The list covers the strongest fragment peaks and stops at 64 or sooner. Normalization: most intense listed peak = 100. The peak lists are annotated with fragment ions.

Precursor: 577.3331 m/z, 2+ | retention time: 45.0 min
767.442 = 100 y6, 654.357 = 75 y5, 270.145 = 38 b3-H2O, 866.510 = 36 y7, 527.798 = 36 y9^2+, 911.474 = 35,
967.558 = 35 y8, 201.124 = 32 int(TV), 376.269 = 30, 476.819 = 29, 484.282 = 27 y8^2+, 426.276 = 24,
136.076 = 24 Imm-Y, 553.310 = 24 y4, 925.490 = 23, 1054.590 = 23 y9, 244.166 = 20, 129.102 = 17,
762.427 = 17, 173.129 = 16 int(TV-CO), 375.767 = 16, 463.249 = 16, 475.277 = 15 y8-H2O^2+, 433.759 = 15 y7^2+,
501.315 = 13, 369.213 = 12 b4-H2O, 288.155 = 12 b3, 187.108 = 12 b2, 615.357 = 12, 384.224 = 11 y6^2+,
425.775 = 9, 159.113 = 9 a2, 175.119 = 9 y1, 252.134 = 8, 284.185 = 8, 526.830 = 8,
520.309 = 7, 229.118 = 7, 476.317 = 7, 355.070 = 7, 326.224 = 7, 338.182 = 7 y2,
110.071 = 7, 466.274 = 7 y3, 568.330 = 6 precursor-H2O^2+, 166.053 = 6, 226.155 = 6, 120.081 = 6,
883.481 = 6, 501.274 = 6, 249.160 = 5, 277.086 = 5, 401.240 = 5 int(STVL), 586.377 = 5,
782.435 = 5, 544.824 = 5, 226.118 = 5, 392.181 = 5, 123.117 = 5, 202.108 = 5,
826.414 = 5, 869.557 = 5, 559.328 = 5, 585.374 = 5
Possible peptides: {"VSTVLTSKYR": "high"}
Calculated mass: 1152.6503 Da
Share of listed intensity explained: 58%
Bonds covered: 9 of 9
Likely co-fragmented peptide: DIYFNPKTR (2+, m/z 577.31): b2 at 229.118, b3 at 392.181, y4 at 501.315, y5 at 615.357, y6 at 762.427, y7 at 925.490

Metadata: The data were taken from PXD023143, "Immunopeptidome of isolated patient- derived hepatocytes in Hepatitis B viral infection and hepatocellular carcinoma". Sample source (organism): Homo sapiens. Sample details: extract: HLA-I bound peptides (immunoprecipitation). Protease: none. Fragmentation by HCD; spectra measured on Orbitrap Fusion Lumos.